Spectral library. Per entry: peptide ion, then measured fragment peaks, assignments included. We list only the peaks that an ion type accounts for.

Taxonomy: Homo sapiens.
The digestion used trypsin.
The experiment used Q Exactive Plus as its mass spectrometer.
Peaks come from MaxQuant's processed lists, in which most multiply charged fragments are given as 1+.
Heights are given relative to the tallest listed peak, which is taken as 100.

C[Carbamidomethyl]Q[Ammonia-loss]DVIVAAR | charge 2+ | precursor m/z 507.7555
mass=143.118; int=10; ion=int(VA-CO)
mass=171.112; int=8; ion=int(VA)
mass=175.119; int=10; ion=y1
mass=242.148; int=3; ion=int(VAA)
mass=244.075; int=3; ion=a2
mass=246.155; int=2; ion=y2
mass=272.069; int=17; ion=b2
mass=317.193; int=15; ion=y3
mass=370.069; int=5; ion=b3-NH3
mass=387.097; int=60; ion=b3
mass=416.260; int=56; ion=y4
mass=458.169; int=24; ion=a4
mass=469.137; int=2; ion=b4-NH3
mass=486.162; int=16; ion=b4
mass=529.345; int=100; ion=y5
mass=628.409; int=3; ion=y6
mass=743.440; int=7; ion=y7
Chance of being right: 90%

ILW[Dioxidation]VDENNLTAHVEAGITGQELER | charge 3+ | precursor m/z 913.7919
mass=175.119; int=5; ion=y1
mass=199.180; int=31; ion=a2
mass=227.176; int=16; ion=b2
mass=290.149; int=5; ion=int(W[Dioxidation]V-CO)
mass=318.143; int=2; ion=int(W[Dioxidation]V)
mass=332.161; int=5; ion=int(LW[Dioxidation])
mass=417.249; int=2; ion=y3
mass=445.244; int=39; ion=b3
mass=516.317; int=3; ion=a4
mass=544.310; int=4; ion=b4
mass=659.337; int=1; ion=b5
mass=719.863; int=4; ion=b12(2+)
mass=731.364; int=5; ion=y6
mass=755.378; int=2; ion=y14(2+)
mass=805.903; int=5; ion=y15(2+)
mass=832.414; int=11; ion=y7
mass=833.901; int=1; ion=b14(2+)
mass=976.488; int=9; ion=y18(2+)
mass=1002.516; int=7; ion=y9
mass=1073.560; int=7; ion=y10
mass=1202.596; int=7; ion=y11
mass=1301.650; int=4; ion=b11
mass=1438.735; int=4; ion=y13
mass=1509.743; int=3; ion=y14
mass=1610.800; int=1; ion=y15
mass=1723.892; int=4; ion=y16
mass=1837.918; int=7; ion=y17
mass=2081.034; int=17; ion=y19
mass=2179.022; int=6; ion=y20-NH3
mass=2196.050; int=100; ion=y20
mass=2278.081; int=4; ion=y21-NH3
mass=2295.122; int=64; ion=y21
mass=2496.163; int=41; ion=y22-NH3
mass=2513.196; int=44; ion=y22
mass=2626.288; int=16; ion=y23
mass=2739.348; int=6; ion=precursor
Chance of being right: 90%